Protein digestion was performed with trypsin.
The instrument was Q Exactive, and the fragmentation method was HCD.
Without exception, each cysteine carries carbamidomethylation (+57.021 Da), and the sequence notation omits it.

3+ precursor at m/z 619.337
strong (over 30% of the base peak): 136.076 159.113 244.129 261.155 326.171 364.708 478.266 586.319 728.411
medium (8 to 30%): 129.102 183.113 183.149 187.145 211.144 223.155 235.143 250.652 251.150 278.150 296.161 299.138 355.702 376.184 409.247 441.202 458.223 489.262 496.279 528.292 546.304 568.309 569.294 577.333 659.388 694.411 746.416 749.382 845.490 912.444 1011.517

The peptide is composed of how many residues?
Number of residues: 16.

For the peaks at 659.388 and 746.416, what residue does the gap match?
Delta = 87.028; match: serine (S) (residue mass 87.032).

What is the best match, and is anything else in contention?
HLPPTLSVVYYPLDNK
Est. probability: 0.99

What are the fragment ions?
* 129.102 = y1-H2O
* 136.076 = imm(Y)
* 183.149 = internal LP-CO
* 211.144 = internal LP
* 223.155 = a2
* 244.129 = y2-NH3
* 251.150 = b2
* 261.155 = y2
* 278.150 = internal PPT-H2O
* 296.161 = internal PPT
* 326.171 = internal PLD
* 364.708 = b7-H2O++
* 376.184 = y3
* 409.247 = internal LPPT
* 489.262 = y4
* 496.279 = internal PPTLS
* 528.292 = b5-H2O
* 546.304 = b5
* 568.309 = y5-H2O
* 569.294 = y5-NH3
* 586.319 = y5
* 659.388 = b6
* 728.411 = b7-H2O
* 746.416 = b7
* 749.382 = y6
* 845.490 = b8
* 912.444 = y7
* 1011.517 = y8

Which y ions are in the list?
y2, y3, y4, y5, y6, y7 and y8.